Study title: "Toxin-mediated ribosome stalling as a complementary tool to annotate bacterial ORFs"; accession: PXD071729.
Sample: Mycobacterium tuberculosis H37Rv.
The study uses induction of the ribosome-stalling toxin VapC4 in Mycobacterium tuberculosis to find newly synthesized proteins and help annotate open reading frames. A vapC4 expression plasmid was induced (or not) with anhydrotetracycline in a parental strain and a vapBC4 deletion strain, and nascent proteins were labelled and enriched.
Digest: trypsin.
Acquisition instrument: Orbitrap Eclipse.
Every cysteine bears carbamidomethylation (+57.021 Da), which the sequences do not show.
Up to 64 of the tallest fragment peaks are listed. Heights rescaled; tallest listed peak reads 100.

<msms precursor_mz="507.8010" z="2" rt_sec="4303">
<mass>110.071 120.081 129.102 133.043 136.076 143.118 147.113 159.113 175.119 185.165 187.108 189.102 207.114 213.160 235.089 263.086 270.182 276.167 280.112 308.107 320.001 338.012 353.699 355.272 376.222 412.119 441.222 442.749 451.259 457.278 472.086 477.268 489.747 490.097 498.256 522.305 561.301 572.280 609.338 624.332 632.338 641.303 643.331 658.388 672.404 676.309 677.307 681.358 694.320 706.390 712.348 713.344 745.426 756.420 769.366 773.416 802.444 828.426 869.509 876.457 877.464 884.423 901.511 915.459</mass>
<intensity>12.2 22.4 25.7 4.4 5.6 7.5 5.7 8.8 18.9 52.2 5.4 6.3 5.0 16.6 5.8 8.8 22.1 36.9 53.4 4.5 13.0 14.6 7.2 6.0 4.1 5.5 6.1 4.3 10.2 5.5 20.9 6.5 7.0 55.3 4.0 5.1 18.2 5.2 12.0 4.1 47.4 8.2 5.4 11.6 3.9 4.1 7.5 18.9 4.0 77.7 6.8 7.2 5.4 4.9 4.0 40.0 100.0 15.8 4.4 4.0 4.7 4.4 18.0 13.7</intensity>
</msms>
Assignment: IVGIAGIDTR - 0.99
Molecular formula: C44H79N13O14
Matched intensity: 36%
Protein match: Carbamoyl phosphate synthase small chain (carA, P9WPK5)
Observed mass: 1013.587 Da
Order taken from the database: G6-D8
Ion assignments: 175.119 y1 | 276.167 y2 | 561.301 y5 | 632.338 y6 | 745.426 y7 | 802.444 y8 | 901.511 y9 | 451.259 y9(2+) | 213.160 b2 | 270.182 b3 | 442.749 y9-NH3(2+) | 185.165 a2